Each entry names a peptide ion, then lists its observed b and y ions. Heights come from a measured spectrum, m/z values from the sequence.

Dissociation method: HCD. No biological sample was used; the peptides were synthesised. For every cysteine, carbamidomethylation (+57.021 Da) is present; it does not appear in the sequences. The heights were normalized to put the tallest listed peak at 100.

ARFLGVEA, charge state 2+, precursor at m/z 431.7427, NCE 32
219.098	5	y2
228.146	8	b2
375.214	5	b3
488.298	8	b4
545.319	100	b5
644.388	82	b6
773.430	31	b7

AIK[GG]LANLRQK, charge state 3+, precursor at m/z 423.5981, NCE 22
185.128	8	b2
329.703	2	y5++
365.222	5	y6++
421.764	22	y7++
427.266	6	b3
431.272	2	y3
540.350	1	b4
542.833	100	y8++
544.357	1	y4
599.375	9	y9++
658.399	3	y5
729.437	2	y6

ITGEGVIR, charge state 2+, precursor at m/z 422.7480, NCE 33
175.119	21	y1
215.139	15	b2
288.203	3	y2
387.271	2	y3
444.293	30	y4
573.336	9	y5
630.357	100	y6
731.405	92	y7

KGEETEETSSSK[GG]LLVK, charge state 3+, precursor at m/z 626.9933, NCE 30
147.113	67	y1
246.181	45	y2
315.166	3	b3
337.653	4	b6++
357.747	4	y5++
359.265	27	y3
401.263	11	y6++
402.175	4	b7++
444.209	15	b4
444.779	17	y7++
452.698	9	b8++
472.349	26	y4
488.295	21	y8++
538.819	14	y9++
545.257	21	b5
674.299	72	b6
704.315	4	b12++
714.487	32	y5
718.386	9	y12++
760.857	11	b13++
801.519	68	y6
803.342	100	b7
817.399	14	b14++
866.934	9	b15++
875.939	14	y15++
888.551	87	y7
904.389	37	b8
975.583	76	y8
991.421	22	b9
1076.631	23	y9
1078.453	13	b10
1165.485	10	b11
1205.674	7	y10

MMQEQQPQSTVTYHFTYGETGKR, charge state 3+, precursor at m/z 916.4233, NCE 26
263.088	6	b2
391.147	14	b3
520.189	8	b4
598.296	6	y10++
647.347	4	y6
648.248	10	b5
776.307	10	b6
830.410	4	y14++
873.926	6	y15++
986.482	100	y17++
1050.511	14	y18++
1058.526	2	y9
1114.540	14	y19++
1179.062	14	y20++
1195.585	4	y10
1243.091	6	y21++
1459.696	4	y12

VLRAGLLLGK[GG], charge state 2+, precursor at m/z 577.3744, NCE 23
213.160	3	b2
261.156	64	y1
318.177	95	y2
369.261	8	b3
431.261	35	y3
440.298	2	b4
471.298	3	y8++
497.319	3	b5
527.840	4	y9++
544.345	15	y4
610.404	19	b6
657.429	2	y5
714.451	2	y6
723.488	41	b7
785.488	8	y7
836.572	100	b8
893.593	31	b9
941.589	7	y8

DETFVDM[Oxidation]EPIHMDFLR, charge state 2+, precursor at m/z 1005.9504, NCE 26
175.119	15	y1
346.124	14	b3
435.271	25	y3
493.193	13	b4
550.298	8	y4
592.261	9	b5
652.810	13	y10++
681.339	29	y5
707.288	11	b6
710.323	29	y11++
759.858	26	y12++
818.398	39	y6
833.392	29	y13++
883.916	43	y14++
948.437	10	y15++
1028.535	100	y8
1304.613	15	y10
1419.640	49	y11

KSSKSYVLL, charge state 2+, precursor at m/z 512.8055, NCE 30
132.102	34	y1
216.134	7	b2
245.186	100	y2
303.166	5	b3
341.182	2	b6++
344.254	2	y3
390.716	34	b7++
431.261	16	b4
447.258	80	b8++
518.293	5	b5
681.357	17	b6
722.445	2	y6
780.425	92	b7
809.477	9	y7
893.509	37	b8
896.509	28	y8

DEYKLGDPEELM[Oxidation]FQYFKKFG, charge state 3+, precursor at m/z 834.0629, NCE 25
245.077	29	b2
649.319	29	b5
821.368	43	b7
840.411	100	y13++
926.435	43	y15++
982.977	43	y16++

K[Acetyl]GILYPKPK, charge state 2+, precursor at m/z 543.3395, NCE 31
147.113	7	y1
228.134	62	b2
244.166	82	y2
341.218	100	b3
372.261	11	y3
454.302	15	b4
469.313	72	y4
617.366	11	b5
632.377	51	y5
714.419	1	b6
745.461	55	y6
842.513	2	b7
858.545	24	y7
915.566	41	y8
939.566	1	b8